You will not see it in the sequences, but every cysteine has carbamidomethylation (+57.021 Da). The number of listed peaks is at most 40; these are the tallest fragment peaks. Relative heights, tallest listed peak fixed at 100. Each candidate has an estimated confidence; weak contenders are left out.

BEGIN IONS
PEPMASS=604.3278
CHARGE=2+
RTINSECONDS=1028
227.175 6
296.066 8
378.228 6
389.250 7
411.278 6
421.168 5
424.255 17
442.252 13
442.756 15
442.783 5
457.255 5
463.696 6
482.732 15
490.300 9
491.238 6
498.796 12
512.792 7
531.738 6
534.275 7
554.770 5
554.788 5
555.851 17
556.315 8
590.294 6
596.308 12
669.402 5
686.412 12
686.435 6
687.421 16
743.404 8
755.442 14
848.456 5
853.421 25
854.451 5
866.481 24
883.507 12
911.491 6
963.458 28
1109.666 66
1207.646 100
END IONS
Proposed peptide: LIQS(ph)PVTNKK 0.99
Bonds covered: 5 of 9
Taxon: Homo sapiens
Precursor neutral mass: 1206.641 Da
Stretches of unproven order: P5-V6, N8-K10
Assigned peaks: precursor (1207.646), y8-H2O (963.458), y7 (853.421), b4-H3PO4 (424.255), y8-NH3++ (482.732), y7-H3PO4 (755.442), y8-H3PO4++ (442.252), y6 (686.412), y8-H3PO4 (883.507), y9-H3PO4++ (498.796), y4 (490.300), y3 (389.250), b2 (227.175), y8++ (491.238), y7-H3PO4++ (378.228), y6-NH3 (669.402)

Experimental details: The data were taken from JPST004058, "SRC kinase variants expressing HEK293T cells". Material from Homo sapiens was analysed. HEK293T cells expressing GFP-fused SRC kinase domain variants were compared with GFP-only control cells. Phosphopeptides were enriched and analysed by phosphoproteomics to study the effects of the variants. Proteins were subjected to digestion with trypsin.